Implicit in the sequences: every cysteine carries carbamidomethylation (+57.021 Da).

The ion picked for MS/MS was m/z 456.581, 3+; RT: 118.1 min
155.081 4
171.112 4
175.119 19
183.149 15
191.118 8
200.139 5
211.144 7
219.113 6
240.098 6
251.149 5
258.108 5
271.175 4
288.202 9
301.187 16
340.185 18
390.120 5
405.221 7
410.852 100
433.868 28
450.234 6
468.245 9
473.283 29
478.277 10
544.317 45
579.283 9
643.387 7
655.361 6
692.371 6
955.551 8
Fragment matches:
544.32	y5
473.28	y4
175.12	y1
340.19	int. PLE
468.25	b4
288.20	y2
643.39	y6
240.10	b2-H2O
450.23	b4-H2O
258.11	b2
271.18	y2-NH3
Leading candidate: EQPLEQVAANIR
Probability: 0.99
Other candidates: none
Mods: none
Molecular formula: C58H98N18O20
Theoretical neutral mass: 1366.7205 Da
Bonds covered: 7 of 11
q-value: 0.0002
Neutral mass: 1366.721 Da

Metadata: The sample material stems from Pseudomonas aeruginosa PAO1. Recorded for this sample: material: cells; medium: M9 minimal medium; time: 16 h (mid-log phase). Proteolysis: trypsin. Run on Q Exactive.